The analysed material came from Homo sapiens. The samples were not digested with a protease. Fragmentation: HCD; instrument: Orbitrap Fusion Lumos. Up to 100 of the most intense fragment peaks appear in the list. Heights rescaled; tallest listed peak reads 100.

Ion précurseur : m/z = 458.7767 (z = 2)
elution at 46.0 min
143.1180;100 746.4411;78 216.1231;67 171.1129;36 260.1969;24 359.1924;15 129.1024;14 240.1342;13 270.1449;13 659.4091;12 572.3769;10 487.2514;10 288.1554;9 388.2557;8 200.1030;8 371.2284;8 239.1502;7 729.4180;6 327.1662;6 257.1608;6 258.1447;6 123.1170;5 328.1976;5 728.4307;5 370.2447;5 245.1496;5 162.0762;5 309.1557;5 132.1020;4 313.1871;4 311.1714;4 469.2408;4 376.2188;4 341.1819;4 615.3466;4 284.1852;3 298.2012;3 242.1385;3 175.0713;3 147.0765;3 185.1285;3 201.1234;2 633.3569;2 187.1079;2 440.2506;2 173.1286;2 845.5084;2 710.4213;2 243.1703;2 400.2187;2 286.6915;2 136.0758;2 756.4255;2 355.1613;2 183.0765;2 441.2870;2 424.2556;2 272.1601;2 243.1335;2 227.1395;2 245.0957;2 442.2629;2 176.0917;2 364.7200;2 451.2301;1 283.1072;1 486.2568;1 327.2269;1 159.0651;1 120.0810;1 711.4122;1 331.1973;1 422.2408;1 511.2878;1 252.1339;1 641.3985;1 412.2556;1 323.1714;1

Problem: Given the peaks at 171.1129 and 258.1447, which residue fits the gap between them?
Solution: A difference of 87.0318 is observed; it matches serine (S), residue mass 87.0320.

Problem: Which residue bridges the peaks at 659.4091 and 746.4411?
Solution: The peaks are 87.0320 apart, matching serine (S) with residue mass 87.0320.

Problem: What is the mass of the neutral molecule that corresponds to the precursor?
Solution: Multiplying (m/z − 1.00728) by 2 gives a neutral mass of 915.539 Da.

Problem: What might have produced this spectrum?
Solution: AVSSIAQKI
Confidence: confident
Competing matches: n/a

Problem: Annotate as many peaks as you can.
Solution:
132.1020: y1
143.1180: a2
147.0765: internal SS-CO
171.1129: b2
173.1286: internal SI-CO
175.0713: internal SS
185.1285: internal IA
187.1079: internal VS
200.1030: internal AQ
201.1234: internal SI
240.1342: b3-H2O
243.1703: y2-NH3
257.1608: internal QK
258.1447: b3
260.1969: y2
270.1449: internal SSI-H2O
272.1601: internal SIA
286.6915: y5++
288.1554: internal SSI
313.1871: internal IAQ
327.1662: b4-H2O
328.1976: internal AQK
359.1924: internal SSIA
364.7200: y7-H2O++
370.2447: y3-H2O
371.2284: y3-NH3
388.2557: y3
400.2187: internal SIAQ
440.2506: b5-H2O
442.2629: y4-NH3
511.2878: b6-H2O
572.3769: y5
641.3985: y6-H2O
659.4091: y6
728.4307: y7-H2O
729.4180: y7-NH3
746.4411: y7
845.5084: y8

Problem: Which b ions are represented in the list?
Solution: b2 and b3.

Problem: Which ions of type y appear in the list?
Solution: y1, y2, y3, y5, y6, y7 and y8.

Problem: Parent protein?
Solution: NADH-ubiquinone oxidoreductase 75 kDa subunit, mitochondrial (NDUFS1, P28331), residues 492 to 500.